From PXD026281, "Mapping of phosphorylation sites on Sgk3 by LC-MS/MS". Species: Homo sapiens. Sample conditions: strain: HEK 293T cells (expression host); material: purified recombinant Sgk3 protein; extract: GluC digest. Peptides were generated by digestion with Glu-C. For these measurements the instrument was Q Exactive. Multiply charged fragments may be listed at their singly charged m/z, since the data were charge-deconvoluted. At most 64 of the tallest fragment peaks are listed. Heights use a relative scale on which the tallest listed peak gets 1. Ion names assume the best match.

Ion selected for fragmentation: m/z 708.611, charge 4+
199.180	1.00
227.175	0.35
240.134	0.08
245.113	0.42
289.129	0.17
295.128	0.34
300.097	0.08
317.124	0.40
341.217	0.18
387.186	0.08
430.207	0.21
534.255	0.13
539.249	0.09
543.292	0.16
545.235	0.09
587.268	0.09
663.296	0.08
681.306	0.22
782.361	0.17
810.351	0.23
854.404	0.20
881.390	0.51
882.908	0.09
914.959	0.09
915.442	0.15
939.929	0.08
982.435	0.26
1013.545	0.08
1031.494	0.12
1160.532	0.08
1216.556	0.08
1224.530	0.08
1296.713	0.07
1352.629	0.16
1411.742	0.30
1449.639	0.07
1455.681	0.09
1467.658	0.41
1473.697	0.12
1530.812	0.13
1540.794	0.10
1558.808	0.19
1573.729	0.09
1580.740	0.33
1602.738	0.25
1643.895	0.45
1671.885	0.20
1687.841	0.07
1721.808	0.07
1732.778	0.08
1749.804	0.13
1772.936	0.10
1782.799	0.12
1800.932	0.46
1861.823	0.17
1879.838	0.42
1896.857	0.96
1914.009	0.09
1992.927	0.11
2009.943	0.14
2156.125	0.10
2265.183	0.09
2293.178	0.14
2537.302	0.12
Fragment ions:
295.13 → y2 +FE
539.25 → y4 +PF
1031.49 → y8
1160.53 → y9 +E
1296.71 → b11
1411.74 → b12 +D
1558.81 → b13 +F
1671.89 → b14 +L
1800.93 → b15 +E
1914.01 → b16 +I
2156.13 → b18 +QN
2293.18 → b19 +H
2537.30 → b21 +PF
1540.79 → b13-H2O
1530.81 → a13
1643.90 → a14
1772.94 → a15
2265.18 → a19
Candidate peptides:
* KDRQNRLGAKEDFLEIQNHPFFE, probability 0.90
Mods: none | Formula: C126H191N37O38 | Cleavages seen: 9 of 22 | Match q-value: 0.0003 | From protein: Serine/threonine-protein kinase Sgk3 (SGK3, Q96BR1) | Location: 398-420 | Species: Homo sapiens | Measured neutral mass: 2830.415 Da